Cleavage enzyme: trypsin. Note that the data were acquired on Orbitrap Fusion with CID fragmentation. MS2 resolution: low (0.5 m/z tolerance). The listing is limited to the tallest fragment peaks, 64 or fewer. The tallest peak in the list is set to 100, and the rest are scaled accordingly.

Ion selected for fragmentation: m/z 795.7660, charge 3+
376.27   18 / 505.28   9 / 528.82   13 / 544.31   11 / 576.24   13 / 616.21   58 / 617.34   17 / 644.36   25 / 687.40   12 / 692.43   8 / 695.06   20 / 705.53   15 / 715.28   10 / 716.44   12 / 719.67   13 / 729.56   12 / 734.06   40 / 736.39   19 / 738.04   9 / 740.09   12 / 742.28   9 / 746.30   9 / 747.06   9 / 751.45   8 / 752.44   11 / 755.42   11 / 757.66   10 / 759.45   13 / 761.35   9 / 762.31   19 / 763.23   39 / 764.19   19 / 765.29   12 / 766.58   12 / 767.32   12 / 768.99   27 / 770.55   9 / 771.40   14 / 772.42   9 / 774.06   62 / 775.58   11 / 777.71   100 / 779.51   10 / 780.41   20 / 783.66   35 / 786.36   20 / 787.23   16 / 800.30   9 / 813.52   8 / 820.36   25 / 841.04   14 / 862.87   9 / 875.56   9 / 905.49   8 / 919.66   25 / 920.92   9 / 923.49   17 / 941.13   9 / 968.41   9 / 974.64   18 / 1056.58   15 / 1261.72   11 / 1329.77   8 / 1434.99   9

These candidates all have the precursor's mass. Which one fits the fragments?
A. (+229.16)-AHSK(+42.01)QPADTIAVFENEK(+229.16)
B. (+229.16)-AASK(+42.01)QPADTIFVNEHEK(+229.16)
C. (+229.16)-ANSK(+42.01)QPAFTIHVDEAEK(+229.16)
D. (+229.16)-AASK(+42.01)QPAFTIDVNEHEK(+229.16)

Select C ((+229.16)-ANSK(+42.01)QPAFTIHVDEAEK(+229.16)). The number of matched b and y ions is 7 for A, 6 for B, 16 for C and 7 for D.

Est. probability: 99%
Marked peaks: y1 (376.27), y2 (505.28), y7^2 (528.82), y3 (576.24), y4-H2O (687.40), y4 (705.53), b11^2 (734.06), b12^2 (783.66), b5 (800.30), y5 (820.36), b13^2 (841.04), b14^2 (905.49), y6 (919.66), b15^2 (941.13), b7 (968.41), y7 (1056.58), b10 (1329.77)